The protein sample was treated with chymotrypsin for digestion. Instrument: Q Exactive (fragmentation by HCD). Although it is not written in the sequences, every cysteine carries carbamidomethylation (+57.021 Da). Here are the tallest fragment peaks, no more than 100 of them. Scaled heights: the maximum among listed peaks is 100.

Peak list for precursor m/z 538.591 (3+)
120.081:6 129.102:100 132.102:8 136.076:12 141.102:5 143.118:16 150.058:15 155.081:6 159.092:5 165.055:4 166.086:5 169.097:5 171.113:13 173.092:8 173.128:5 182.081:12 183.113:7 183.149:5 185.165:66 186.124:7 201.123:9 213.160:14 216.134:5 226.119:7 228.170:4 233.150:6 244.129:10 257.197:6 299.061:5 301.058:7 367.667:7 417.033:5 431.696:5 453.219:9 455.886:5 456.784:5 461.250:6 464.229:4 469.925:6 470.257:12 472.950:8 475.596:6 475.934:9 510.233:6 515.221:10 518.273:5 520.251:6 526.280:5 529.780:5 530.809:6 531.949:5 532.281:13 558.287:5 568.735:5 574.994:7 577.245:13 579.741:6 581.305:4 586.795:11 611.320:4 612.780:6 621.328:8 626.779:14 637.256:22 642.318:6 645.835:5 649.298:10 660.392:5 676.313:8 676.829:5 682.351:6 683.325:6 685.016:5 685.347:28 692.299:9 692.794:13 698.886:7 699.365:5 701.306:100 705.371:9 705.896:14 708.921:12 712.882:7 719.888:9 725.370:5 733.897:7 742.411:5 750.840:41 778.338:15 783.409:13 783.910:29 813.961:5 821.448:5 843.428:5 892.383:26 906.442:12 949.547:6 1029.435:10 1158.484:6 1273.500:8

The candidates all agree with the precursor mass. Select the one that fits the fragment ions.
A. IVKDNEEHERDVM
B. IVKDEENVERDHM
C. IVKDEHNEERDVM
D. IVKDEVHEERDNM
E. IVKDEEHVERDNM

Choice C, IVKDEHNEERDVM.

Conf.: 99%
Assignments: 701.306 y11++, 185.165 a2, 750.840 y12++, 892.383 y7, 637.256 y10++, 150.058 y1, 778.338 y6, 213.160 b2, 692.794 y11-NH3++, 515.221 y8++, 649.298 y5, 1029.435 y8, 692.299 y11-H2O++, 1273.500 y10, 520.251 y4, 1158.484 y9, 579.741 y9++, 683.325 b11++, 510.233 int KDEH